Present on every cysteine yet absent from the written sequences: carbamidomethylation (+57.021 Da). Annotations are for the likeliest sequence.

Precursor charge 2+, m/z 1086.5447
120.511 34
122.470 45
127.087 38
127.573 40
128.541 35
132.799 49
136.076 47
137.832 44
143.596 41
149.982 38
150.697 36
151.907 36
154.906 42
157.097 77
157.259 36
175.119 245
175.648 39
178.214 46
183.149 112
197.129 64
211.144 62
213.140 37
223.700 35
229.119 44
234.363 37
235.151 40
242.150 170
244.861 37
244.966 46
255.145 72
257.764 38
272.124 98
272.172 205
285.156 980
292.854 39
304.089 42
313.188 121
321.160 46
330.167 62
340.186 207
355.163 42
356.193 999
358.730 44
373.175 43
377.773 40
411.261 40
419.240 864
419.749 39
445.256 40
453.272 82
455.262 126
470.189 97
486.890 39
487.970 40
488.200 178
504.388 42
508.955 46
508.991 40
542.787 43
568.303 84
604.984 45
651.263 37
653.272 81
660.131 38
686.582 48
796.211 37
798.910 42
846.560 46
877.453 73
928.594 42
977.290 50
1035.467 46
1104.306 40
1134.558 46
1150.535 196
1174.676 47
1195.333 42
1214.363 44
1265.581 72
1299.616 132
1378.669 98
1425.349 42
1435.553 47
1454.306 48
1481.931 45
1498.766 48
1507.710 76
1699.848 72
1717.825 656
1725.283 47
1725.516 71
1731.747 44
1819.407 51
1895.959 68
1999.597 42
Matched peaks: {"y1": 175.119, "y2": 272.172, "y3": 419.240, "y10": 1150.535, "y15": 1717.825, "b1": 157.097, "b2": 285.156, "b3": 356.193, "b4": 455.262, "y2-NH3": 255.145, "PL-CO internal": 183.149, "VP internal": 197.129, "PL internal": 211.144, "ID internal": 229.119, "TLD internal": 330.167, "PLE internal": 340.186, "IDGS internal": 373.175, "PLEI internal": 453.272}
Suggested sequence: [Carbamyl]-LQAVPLEIDGSEETLDFPR (99%)
Modified residues: carbamylation on the N-terminus
Elemental formula: C95H150N24O34
Error: +0.1 ppm
Matched intensity: 55%
Bonds covered: 8 of 18
Protein: RRP12-like protein (RRP12, Q5JTH9)
Organism: Homo sapiens
Neutral mass: 2171.075 Da
Stretches of unproven order: P5-D9, G10-D16

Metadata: Organism(s): Homo sapiens. Conditions of this sample: clinical group: histologically normal; time: adult; material: monocytes; extract: basic reversed-phase peptide fractionation; method: basic reversed-phase fractionation, LTQ Orbitrap Elite; fraction: 08. The method of fragmentation was HCD.